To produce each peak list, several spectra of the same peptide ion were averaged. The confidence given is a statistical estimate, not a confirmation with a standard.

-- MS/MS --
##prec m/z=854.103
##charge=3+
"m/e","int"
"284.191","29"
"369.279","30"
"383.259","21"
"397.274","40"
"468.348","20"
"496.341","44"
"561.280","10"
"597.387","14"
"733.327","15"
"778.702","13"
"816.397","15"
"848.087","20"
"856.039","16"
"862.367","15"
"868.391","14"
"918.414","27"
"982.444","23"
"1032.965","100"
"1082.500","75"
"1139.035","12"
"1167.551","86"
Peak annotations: y5 561.280, y7 733.327, y8 862.367, y16^2 918.414, y17^2 982.444, y18^2 1032.965, y19^2 1082.500, y20^2 1139.035, y21^2 1167.551, y21^3 778.702, y22^3 816.397, b3 284.191, b4 397.274, b5 496.341, b6 597.387, a4 369.279, a5 468.348, precursor-18^3 848.087, int. LGLV 383.259
Rank 1: LLGLVTQTSVYHWSIEGDSEPTK (strong, 90%)
Calculated monoisotopic mass: 2559.2857 Da; Bond coverage: 10 of 22

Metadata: The biological source of the sample is Zea mays. Fragmentation mode: CID.